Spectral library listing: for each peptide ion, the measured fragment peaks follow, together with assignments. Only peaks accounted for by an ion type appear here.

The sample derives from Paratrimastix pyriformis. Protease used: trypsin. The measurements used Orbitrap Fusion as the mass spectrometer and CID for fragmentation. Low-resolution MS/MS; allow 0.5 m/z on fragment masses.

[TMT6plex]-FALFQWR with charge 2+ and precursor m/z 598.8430
175.17: 6 = y1
344.22: 22 = y2-NH3
349.32: 14 = a1
361.18: 7 = y2
377.25: 29 = b1
420.24: 6 = a2
448.32: 31 = b2
472.13: 4 = y3-NH3
489.04: 8 = y3
533.34: 4 = a3
561.28: 57 = b3
562.33: 3 = b3 M+1
589.94: 25 = parent-H2O++
636.25: 20 = y4
708.39: 46 = b4
709.45: 3 = b4 M+1
749.34: 22 = y5
808.47: 9 = a5
818.40: 3 = b5-H2O
820.53: 60 = y6
836.53: 100 = b5
994.54: 10 = a6
1022.62: 23 = b6
Estimated confidence: firm

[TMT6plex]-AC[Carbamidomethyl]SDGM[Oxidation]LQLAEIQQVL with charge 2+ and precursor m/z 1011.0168
800.49: 42 = y7
980.45: 59 = b7
981.49: 32 = b7 M+1
1041.70: 36 = y9
1108.49: 26 = b8
1221.60: 51 = b9
1222.70: 47 = b9 M+1
1292.66: 50 = b10
1534.82: 100 = b12
Estimated confidence: firm

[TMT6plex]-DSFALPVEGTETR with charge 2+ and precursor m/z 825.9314
276.29: 23 = y2
345.27: 22 = b1
404.33: 8 = a2
432.13: 13 = b2
433.17: 5 = b2 M+1
551.14: 9 = a3
563.18: 57 = y5
564.23: 21 = y5 M+1
579.21: 18 = b3
650.27: 75 = b4
651.31: 42 = b4 M+1
692.25: 7 = y6
735.35: 19 = a5
763.34: 100 = b5
871.48: 6 = y8-NH3
888.39: 88 = y8
959.38: 8 = b7
1001.41: 14 = y9
1072.58: 20 = y10
1088.52: 25 = b8
1219.61: 6 = y11
1306.65: 19 = y12
Estimated confidence: firm

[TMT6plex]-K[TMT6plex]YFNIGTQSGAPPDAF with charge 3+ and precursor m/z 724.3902
546.18: 37 = y5
547.32: 5 = y5 M+1
669.41: 17 = b15+++
705.95: 3 = b8++
813.56: 100 = b11++
968.07: 3 = b14++
Estimated confidence: firm

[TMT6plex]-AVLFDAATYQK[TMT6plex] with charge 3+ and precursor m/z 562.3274
252.74: 3 = y2++
334.33: 13 = y3++
376.29: 42 = y1
377.19: 5 = y1 M+1
384.75: 12 = y4++
388.45: 3 = b5++
411.34: 9 = y5-H2O++
420.36: 4 = y5++
423.78: 17 = b6++
446.78: 8 = y6-H2O++
459.38: 22 = b7++
500.94: 32 = b8-H2O++
504.33: 76 = y2
505.33: 12 = y2 M+1
509.83: 40 = b8++
556.33: 60 = parent-H2O+++
582.38: 100 = b9-H2O++
591.40: 21 = b9++
646.40: 10 = b10-H2O++
650.35: 2 = y3-NH3
655.37: 7 = b10++
660.40: 2 = b4
667.35: 24 = y3
668.45: 3 = y3 M+1
768.43: 8 = y4
769.53: 1 = y4 M+1
775.40: 12 = b5
846.48: 7 = b6
847.51: 3 = b6 M+1
917.47: 12 = b7
1000.59: 12 = b8-H2O
1001.50: 3 = b8-H2O M+1
1018.64: 10 = b8
1019.75: 3 = b8 M+1
Estimated confidence: firm

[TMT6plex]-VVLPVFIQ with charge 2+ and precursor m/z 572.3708
260.22: 19 = y2
407.21: 16 = y3
428.41: 3 = b2
541.27: 11 = b3
542.16: 2 = b3 M+1
603.33: 8 = y5
716.25: 3 = y6
737.50: 31 = b5
738.54: 2 = b5 M+1
884.60: 60 = b6
997.71: 100 = b7
Estimated confidence: firm